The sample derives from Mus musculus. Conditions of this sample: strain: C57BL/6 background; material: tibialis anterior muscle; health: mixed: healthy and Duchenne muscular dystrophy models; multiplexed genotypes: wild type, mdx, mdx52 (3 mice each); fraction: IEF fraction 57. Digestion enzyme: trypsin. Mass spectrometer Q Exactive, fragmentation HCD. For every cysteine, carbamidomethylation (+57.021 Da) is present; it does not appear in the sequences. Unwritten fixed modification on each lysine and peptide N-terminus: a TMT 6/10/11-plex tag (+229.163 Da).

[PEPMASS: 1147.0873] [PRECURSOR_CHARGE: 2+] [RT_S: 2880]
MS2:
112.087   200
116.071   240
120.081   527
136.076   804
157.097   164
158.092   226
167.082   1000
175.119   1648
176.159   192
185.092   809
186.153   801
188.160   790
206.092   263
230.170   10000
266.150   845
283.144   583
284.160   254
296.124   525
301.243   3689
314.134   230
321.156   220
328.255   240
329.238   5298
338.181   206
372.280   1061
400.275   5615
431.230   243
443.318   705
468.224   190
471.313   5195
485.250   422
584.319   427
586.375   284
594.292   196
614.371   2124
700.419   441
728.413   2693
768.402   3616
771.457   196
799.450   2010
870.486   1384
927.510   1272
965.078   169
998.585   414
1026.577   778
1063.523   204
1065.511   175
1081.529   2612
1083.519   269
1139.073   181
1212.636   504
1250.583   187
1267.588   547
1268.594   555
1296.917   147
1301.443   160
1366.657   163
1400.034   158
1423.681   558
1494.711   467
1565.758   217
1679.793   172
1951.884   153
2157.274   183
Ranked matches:
- VAAE[+14.0157]NAAGVGEPSEPSVFYR, 90%
Mods: methylation on E4 | Elemental formula: C99[13C]4H158N25[15N]O33 | Precursor mass error: +0.5 ppm | Explained intensity: 93% | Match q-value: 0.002 | Protein: Titin (Ttn, A2ASS6) | Position in protein: 26765-26784 | Taxon: Mus musculus
Fragment assignments: 230.170 [intact tag]; 400.275 [b2]; 329.238 [b1]; 471.313 [b3]; 301.243 [a1]; 768.402 [y6]; 728.413 [b5]; 1081.529 [y9]; 614.371 [b4]; 799.450 [b6]; 175.119 [y1]; 870.486 [b7]; 927.510 [b8]; 372.280 [a2]; 167.082 [int(PS-H2O)]; 266.150 [int(PSV-H2O)]; 185.092 [int(PS)]; 136.076 [immonium Y]; 1026.577 [b9]; 443.318 [a3]; 1423.681 [y13]; 1268.594 [y11 13C]; 1267.588 [y11]; 120.081 [immonium F]; 296.124 [int(EPS-H2O)]; 1212.636 [b11]; 1494.711 [y14]; 700.419 [a5]; 584.319 [y4]; 485.250 [y3]; 998.585 [a9]; 586.375 [a4]; 284.160 [int(PSV)]; 431.230 [int(PSVF)]; 314.134 [int(EPS)]; 158.092 [y1-NH3]; 321.156 [y2-NH3]; 1565.758 [y15]; 338.181 [y2]; 1063.523 [y9-H2O]; 112.087 [immonium R-NH3]; 594.292 [int(PSVFY)]; 771.457 [a6]; 468.224 [y3-NH3]; 1679.793 [y16]; 157.097 [int(GV)]; 1366.657 [y12]